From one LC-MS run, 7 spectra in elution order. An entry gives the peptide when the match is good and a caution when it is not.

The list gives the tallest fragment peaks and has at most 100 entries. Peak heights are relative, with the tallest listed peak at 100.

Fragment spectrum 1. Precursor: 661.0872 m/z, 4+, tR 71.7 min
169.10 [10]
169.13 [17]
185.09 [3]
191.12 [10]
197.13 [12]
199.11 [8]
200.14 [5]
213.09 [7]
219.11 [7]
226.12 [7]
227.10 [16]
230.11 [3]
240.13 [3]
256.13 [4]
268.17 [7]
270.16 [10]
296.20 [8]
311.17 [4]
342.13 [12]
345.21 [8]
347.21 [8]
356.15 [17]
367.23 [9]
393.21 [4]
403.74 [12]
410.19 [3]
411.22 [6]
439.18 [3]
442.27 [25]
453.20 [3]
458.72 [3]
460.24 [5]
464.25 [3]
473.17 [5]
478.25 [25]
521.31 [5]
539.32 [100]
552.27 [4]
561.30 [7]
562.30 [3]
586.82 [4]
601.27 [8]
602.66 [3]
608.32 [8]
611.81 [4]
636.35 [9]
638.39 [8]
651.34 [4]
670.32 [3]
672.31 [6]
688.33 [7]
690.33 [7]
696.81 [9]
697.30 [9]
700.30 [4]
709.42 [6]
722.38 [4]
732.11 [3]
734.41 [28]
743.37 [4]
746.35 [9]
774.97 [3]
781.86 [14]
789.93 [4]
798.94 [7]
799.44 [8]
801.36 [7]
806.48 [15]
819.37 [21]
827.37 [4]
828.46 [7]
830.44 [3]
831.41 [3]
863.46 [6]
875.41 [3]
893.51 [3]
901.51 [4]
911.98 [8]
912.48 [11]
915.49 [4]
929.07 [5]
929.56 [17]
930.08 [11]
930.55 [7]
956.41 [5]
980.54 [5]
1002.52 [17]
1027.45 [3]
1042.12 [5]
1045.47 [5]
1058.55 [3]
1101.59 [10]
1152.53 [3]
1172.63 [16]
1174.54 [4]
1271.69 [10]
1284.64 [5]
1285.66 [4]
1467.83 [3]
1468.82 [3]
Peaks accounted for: nothing assigned
Peptide: unknown

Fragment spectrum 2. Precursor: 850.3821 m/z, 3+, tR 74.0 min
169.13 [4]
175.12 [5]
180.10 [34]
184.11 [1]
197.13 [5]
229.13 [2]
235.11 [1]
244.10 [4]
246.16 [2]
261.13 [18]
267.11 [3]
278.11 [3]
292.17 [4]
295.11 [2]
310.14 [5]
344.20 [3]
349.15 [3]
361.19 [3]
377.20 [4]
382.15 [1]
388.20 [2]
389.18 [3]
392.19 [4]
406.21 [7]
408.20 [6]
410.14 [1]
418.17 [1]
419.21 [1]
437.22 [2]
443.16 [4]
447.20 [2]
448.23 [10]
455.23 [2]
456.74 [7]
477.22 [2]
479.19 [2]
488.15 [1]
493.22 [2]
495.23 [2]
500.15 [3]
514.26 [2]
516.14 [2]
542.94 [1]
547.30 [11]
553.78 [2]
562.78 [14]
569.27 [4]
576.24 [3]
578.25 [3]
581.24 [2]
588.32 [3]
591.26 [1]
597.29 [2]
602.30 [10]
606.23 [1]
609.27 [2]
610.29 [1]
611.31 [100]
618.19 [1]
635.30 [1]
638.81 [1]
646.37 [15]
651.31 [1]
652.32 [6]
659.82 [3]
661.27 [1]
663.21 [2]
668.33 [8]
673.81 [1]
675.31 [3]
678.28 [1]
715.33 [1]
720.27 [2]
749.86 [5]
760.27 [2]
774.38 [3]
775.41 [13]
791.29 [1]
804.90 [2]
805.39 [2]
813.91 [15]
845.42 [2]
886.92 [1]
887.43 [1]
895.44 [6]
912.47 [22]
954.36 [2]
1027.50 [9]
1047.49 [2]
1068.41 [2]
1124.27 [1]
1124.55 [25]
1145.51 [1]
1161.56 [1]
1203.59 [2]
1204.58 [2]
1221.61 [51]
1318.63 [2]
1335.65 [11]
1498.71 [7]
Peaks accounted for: 175.12 = y1, 246.16 = y2, 377.20 = y3, 448.23 = y4, 547.30 = y5, 646.37 = y6, 775.41 = y7, 912.47 = y8, 456.74 = y8^2+, 1027.50 = y9, 514.26 = y9^2+, 1124.55 = y10, 562.78 = y10^2+, 1221.61 = y11, 611.31 = y11^2+, 1335.65 = y12, 668.33 = y12^2+, 1498.71 = y13, 749.86 = y13^2+, 813.91 = y14^2+, 895.44 = y15^2+, 261.13 = b2, 408.20 = b3, 495.23 = b4, 609.27 = b5, 229.13 = y2-NH3, 553.78 = y10-H2O^2+, 1203.59 = y11-H2O, 1204.58 = y11-NH3, 602.30 = y11-H2O^2+, 1318.63 = y12-NH3, 659.82 = y12-NH3^2+, 804.90 = y14-H2O^2+, 805.39 = y14-NH3^2+, 886.92 = y15-NH3^2+, 197.13 = b2-CH4SO, 344.20 = b3-CH4SO, 477.22 = b4-H2O, 591.26 = b5-H2O, 235.11 = internal-FS, 267.11 = internal-M[Oxidation]F-CO, 278.11 = internal-YN, 292.17 = internal-YK, 295.11 = internal-M[Oxidation]F, 310.14 = internal-PPD, 349.15 = internal-FSN, 382.15 = internal-M[Oxidation]FS, 406.21 = internal-KYN, 443.16 = internal-C[Trioxidation]YK, 447.20 = internal-PPDH, 455.23 = internal-YKY, 479.19 = internal-PDHE, 500.15 = internal-FSNC[Trioxidation], 516.14 = internal-SNC[Trioxidation]Y, 569.27 = internal-YKYN, 576.24 = internal-PPDHE, 578.25 = internal-PDHEV, 606.23 = internal-C[Trioxidation]YKY, 675.31 = internal-PPDHEV, 887.43 = y15-NH3^2+ iso1
Peptide: LM[Oxidation]FSNC[Trioxidation]YKYNPPDHEVVAMAR
Confidence in the match: highly likely
Could also be: none
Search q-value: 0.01

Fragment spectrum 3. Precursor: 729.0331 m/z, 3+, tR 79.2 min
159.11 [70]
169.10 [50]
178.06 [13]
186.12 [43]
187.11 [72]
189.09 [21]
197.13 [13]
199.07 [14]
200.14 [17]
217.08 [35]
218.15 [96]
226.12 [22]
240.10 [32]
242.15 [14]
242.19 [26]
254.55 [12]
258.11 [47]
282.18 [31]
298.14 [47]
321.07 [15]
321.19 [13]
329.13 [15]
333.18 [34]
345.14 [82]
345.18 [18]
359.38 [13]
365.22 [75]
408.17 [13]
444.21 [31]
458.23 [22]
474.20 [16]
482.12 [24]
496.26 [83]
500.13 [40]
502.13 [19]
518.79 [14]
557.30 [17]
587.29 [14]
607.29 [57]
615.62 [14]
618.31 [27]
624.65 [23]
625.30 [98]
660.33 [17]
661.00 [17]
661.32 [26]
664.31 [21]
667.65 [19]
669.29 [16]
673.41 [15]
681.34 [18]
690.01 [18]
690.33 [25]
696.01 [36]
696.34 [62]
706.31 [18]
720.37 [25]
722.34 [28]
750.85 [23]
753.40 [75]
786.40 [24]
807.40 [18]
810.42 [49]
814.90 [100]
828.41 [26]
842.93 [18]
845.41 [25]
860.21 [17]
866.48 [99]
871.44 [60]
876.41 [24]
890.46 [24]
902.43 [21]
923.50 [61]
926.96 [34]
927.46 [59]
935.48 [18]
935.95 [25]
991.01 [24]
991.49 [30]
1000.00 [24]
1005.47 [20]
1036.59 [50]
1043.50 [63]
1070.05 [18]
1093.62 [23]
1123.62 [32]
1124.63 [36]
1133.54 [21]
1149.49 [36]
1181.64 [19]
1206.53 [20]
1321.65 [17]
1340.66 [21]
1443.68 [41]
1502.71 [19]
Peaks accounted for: 218.15 = y2, 365.22 = y3, 496.26 = y4, 625.30 = y5, 753.40 = y6, 866.48 = y7, 1036.59 = y9, 518.79 = y9^2+, 1123.62 = y10, 1443.68 = y12, 722.34 = y12^2+, 814.90 = y13^2+, 871.44 = y14^2+, 935.48 = y15^2+, 1000.00 = y16^2+, 1043.50 = y17^2+, 696.01 = y17^3+, 187.11 = b2, 444.21 = b4, 557.30 = b5, 902.43 = b7, 1149.49 = b9, 1206.53 = b10, 845.41 = b14^2+, 200.14 = y2-H2O, 607.29 = y5-H2O, 926.96 = y15-NH3^2+, 991.49 = y16-NH3^2+, 169.10 = b2-H2O, 298.14 = b3-H2O, 159.11 = a2, 189.09 = internal-SE-CO, 199.07 = internal-SE-H2O, 217.08 = internal-SE, 240.10 = internal-EQ-H2O, 242.15 = internal-QL, 242.19 = internal-LK, 258.11 = internal-EQ, 321.07 = internal-C[Carbamidomethyl]C[Carbamidomethyl], 345.14 = internal-SEQ, 458.23 = internal-SEQL, 696.34 = y17^3+ iso1, 927.46 = y15-NH3^2+ iso1, 1124.63 = y10 iso1
Peptide: VSEQLK[Carbamidomethyl]C[Carbamidomethyl]C[Carbamidomethyl]SGILKEMFAK
Confidence in the match: more likely than not
Could also be: none

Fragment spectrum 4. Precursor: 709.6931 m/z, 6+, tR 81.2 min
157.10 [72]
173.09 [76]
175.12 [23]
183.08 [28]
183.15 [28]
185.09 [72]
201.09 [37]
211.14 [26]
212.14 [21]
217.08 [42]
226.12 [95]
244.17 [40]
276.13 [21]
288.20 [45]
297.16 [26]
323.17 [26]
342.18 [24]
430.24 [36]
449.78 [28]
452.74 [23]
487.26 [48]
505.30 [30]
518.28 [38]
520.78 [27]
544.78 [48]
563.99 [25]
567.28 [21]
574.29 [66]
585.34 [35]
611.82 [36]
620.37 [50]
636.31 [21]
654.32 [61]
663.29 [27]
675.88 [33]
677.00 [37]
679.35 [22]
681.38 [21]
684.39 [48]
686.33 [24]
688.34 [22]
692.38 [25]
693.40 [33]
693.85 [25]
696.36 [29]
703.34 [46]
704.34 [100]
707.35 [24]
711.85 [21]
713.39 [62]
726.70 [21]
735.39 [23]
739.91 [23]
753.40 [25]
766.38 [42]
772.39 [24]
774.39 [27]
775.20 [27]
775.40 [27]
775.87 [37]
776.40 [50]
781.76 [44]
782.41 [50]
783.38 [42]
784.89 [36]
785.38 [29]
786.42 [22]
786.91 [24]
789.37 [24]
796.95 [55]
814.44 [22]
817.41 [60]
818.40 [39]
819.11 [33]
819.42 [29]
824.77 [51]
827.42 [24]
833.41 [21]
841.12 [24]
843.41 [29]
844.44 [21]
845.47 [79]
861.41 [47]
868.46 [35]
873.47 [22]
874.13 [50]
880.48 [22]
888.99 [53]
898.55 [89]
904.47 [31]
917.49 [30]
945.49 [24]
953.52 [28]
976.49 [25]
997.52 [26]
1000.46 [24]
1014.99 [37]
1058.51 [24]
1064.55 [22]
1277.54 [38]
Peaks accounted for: 175.12 = y1, 288.20 = y2, 898.55 = y7, 449.78 = y7^2+, 620.37 = y10^2+, 684.39 = y11^2+, 796.95 = y13^2+, 845.47 = y14^2+, 563.99 = y14^3+, 888.99 = y15^2+, 953.52 = y16^2+, 824.77 = y21^3+, 945.49 = y24^3+, 201.09 = b2, 976.49 = b9, 783.38 = b21^3+, 505.30 = y8-NH3^2+, 675.88 = y11-NH3^2+, 739.91 = y12-NH3^2+, 880.48 = y15-NH3^2+, 183.08 = b2-H2O, 636.31 = b12-NH3^2+, 173.09 = a2, 323.17 = internal-PPQ
Peptide: EAPSPLMIHSPQMSQFQSLTHQ[Deamidated]SPPQQNVQPKKQELR
Confidence in the match: about even
Could also be: EAPSPLMIHSPQMSQFQ[Deamidated]SLTHQSPPQQNVQPKKQELR [less likely]; EAPSPLMIHSPQMSQ[Deamidated]FQSLTHQSPPQQNVQPKKQELR [less likely]; EAPSPLMIHSPQ[Deamidated]MSQFQSLTHQSPPQQNVQPKKQELR [less likely]

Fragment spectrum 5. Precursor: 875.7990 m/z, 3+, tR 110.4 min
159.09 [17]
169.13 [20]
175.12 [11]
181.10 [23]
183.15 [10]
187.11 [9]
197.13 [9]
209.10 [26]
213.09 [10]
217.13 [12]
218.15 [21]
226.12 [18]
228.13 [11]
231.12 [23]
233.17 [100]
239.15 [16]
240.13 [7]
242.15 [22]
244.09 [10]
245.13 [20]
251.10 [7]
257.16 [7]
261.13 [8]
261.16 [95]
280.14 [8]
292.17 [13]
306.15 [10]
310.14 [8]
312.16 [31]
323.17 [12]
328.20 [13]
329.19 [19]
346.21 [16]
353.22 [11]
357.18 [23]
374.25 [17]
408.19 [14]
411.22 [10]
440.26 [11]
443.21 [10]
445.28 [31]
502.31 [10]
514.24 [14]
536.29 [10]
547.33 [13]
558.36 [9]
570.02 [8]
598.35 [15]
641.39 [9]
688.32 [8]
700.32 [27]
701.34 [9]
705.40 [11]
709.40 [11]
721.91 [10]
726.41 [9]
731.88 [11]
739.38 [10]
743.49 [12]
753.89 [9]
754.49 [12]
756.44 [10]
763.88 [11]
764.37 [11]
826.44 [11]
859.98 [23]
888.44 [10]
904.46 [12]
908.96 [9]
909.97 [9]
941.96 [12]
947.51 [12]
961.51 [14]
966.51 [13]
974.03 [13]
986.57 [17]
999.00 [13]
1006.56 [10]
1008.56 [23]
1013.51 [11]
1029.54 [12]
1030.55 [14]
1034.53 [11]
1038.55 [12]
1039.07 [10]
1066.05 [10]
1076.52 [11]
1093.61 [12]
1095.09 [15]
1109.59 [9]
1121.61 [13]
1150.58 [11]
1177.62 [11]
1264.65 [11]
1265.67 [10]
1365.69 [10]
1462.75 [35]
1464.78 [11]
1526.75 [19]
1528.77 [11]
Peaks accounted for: 218.15 = y2, 346.21 = y3, 445.28 = y4, 558.36 = y5, 705.40 = y6, 947.51 = y8, 1177.62 = y10, 1526.75 = y13, 763.88 = y13^2+, 941.96 = y16^2+, 261.16 = b2, 374.25 = b3, 502.31 = b4, 743.49 = b6, 986.57 = b8, 904.46 = b15^2+, 1034.53 = b17^2+, 328.20 = y3-H2O, 329.19 = y3-NH3, 1030.55 = y9-H2O, 1264.65 = y11-CH4SO, 1365.69 = y12-CH4SO, 1462.75 = y13-CH4SO, 731.88 = y13-CH4SO^2+, 233.17 = a2, 357.18 = internal-INE, 764.37 = y13^2+ iso1
Peptide: LFLQKINELPTEETEIM[Oxidation]IVQAK with a sodium ion in place of a proton (+21.982 Da); the site is not settled
Confidence in the match: highly likely
Could also be: none

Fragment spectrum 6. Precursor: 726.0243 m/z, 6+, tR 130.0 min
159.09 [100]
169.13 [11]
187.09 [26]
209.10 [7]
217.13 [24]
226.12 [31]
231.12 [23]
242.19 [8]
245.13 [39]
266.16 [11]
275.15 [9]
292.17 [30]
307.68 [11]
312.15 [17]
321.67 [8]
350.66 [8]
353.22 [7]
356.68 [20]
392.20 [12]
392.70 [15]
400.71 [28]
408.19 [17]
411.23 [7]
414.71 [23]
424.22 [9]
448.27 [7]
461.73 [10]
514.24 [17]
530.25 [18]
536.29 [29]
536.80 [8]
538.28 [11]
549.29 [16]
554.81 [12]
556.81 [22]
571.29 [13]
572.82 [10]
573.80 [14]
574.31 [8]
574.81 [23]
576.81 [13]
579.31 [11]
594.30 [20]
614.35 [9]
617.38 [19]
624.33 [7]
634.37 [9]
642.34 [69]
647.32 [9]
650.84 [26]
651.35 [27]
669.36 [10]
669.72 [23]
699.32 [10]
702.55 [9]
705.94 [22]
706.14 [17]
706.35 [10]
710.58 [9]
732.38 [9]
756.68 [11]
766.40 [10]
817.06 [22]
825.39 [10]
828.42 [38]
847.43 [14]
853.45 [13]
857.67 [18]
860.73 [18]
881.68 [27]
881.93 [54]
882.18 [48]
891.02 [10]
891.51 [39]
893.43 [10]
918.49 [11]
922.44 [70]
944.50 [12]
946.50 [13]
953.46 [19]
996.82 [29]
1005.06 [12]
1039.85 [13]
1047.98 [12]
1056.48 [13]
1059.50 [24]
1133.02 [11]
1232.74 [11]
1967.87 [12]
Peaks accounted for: 448.27 = y4, 579.31 = y5, 825.39 = y7, 922.44 = y8, 461.73 = y8^2+, 1059.50 = y9, 530.25 = y9^2+, 594.30 = y10^2+, 650.84 = y11^2+, 1047.98 = y17^2+, 1133.02 = y19^2+, 817.06 = y21^3+, 996.82 = y26^3+, 266.16 = b2, 571.29 = b5, 642.34 = b6, 321.67 = b6^2+, 828.42 = b7, 414.71 = b7^2+, 242.19 = y2-H2O, 624.33 = b6-H2O, 312.15 = internal-PVD, 408.19 = internal-PFY, 411.23 = internal-PVDV, 536.29 = internal-PFYK, 159.09 = immonium W, 651.35 = y11^2+ iso1
Peptide: KHAAYAWPFYKPVDVEALGLHDYC[Trioxidation]DIIKHPMDMSTIK
Confidence in the match: less likely
Could also be: none

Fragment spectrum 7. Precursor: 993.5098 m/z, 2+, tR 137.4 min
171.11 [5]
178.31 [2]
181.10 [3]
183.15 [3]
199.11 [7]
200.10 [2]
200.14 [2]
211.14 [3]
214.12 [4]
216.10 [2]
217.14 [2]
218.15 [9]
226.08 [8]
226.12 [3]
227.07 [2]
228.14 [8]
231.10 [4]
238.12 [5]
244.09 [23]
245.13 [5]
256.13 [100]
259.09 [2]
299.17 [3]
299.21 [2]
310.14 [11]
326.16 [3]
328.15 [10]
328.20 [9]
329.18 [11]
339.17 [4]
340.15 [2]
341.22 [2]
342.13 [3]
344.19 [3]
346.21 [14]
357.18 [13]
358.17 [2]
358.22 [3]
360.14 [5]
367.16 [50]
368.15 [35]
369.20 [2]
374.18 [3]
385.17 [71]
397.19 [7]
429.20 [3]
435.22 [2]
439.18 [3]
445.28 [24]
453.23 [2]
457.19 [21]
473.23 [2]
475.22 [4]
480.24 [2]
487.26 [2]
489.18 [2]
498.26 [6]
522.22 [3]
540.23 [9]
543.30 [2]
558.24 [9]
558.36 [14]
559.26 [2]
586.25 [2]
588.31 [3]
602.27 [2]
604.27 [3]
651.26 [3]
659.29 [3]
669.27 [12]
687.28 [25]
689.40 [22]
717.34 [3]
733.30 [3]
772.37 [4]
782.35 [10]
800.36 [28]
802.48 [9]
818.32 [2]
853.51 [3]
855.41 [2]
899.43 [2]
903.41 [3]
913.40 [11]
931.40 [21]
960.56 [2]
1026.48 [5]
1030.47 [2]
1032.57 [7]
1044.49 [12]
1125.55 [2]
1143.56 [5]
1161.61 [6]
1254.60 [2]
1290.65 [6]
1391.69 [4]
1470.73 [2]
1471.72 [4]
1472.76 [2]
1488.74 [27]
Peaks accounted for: 218.15 = y2, 346.21 = y3, 445.28 = y4, 558.36 = y5, 689.40 = y6, 802.48 = y7, 1032.57 = y9, 1161.61 = y10, 1290.65 = y11, 1391.69 = y12, 1488.74 = y13, 256.13 = b2, 385.17 = b3, 498.26 = b4, 200.14 = y2-H2O, 328.20 = y3-H2O, 329.18 = y3-NH3, 1470.73 = y13-H2O, 1471.72 = y13-NH3, 238.12 = b2-H2O, 367.16 = b3-H2O, 368.15 = b3-NH3, 480.24 = b4-H2O, 228.14 = a2, 357.18 = a3, 171.11 = internal-PT-CO, 181.10 = internal-PT-H2O, 183.15 = internal-LP-CO, 199.11 = internal-PT, 200.10 = internal-QA, 211.14 = internal-LP, 216.10 = internal-NE-CO, 217.14 = internal-IM-CO, 226.08 = internal-NE-H2O, 231.10 = internal-TE, 244.09 = internal-NE, 245.13 = internal-IM, 259.09 = internal-EE, 299.17 = internal-VQA, 310.14 = internal-PTE-H2O, 328.15 = internal-PTE, 341.22 = internal-IVQ, 342.13 = internal-TEE-H2O, 360.14 = internal-TEE, 374.18 = internal-EIM, 457.19 = internal-PTEE, 473.23 = internal-ETEI, 475.22 = internal-TEIM, 487.26 = internal-EIMI, 489.18 = internal-EETE, 558.24 = internal-PTEET, 687.28 = internal-PTEETE
Peptide: [Formyl]-INELPTEETEIMIVQAK
Confidence in the match: highly likely
Could also be: none
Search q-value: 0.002

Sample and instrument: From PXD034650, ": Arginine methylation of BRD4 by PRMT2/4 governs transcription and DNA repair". Organism: Homo sapiens. The study asks how PRMT2/4-mediated arginine methylation regulates BRD4 in transcription and DNA repair. Myc-BRD4 expressed in HEK293T cells was immunoprecipitated, gel-separated and digested to map arginine methylation sites by LC-MS/MS. The sample: strain: HEK293T; material: Myc-BRD4 immunoprecipitate gel band; genotype: overexpression of Myc-BRD4. The proteins were cleaved with trypsin. For these measurements the instrument was Orbitrap Fusion Lumos and fragmentation was done by HCD.